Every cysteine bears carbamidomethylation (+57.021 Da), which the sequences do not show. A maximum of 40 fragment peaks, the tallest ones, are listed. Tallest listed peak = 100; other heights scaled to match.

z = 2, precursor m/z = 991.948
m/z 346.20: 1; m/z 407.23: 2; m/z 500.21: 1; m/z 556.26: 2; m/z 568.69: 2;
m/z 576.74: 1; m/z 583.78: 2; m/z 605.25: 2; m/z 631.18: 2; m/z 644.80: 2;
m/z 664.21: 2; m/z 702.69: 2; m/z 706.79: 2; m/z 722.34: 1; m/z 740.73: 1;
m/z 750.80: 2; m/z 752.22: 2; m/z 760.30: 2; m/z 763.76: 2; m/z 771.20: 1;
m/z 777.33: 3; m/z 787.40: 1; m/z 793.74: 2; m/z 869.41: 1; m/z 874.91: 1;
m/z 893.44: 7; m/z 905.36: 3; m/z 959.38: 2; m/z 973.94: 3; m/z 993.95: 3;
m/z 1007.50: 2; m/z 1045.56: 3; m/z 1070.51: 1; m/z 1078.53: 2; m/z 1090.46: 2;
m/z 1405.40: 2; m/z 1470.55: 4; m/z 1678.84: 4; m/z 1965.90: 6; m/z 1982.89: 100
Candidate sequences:
1. SGCSTGNLQANPSGGTSPYK | strong, 85%
PTMs: only the fixed ones; Intensity explained: 68%; Protein match: SprB (sprB, A1E5U5); Protein positions: 376-395; Cleavage: one end was not made by the enzyme; Stretches of unproven order: S1-C3, S4-L8, A10-N11, P12-S17, P18-K20
Peak annotations:
m/z 1982.89: precursor
m/z 893.44: y9
m/z 1678.84: y17
m/z 777.33: b8
m/z 905.36: b9
m/z 1078.53: y11
m/z 1090.46: b11
m/z 959.38: b10-NH3
m/z 760.30: b8-NH3
m/z 407.23: y3
m/z 787.40: y16-H2O^2+

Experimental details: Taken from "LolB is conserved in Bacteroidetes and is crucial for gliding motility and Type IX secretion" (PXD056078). Sampled organism(s): Flavobacterium johnsoniae. Proteins were subjected to digestion with trypsin. Instrument for these spectra: timsTOF Pro.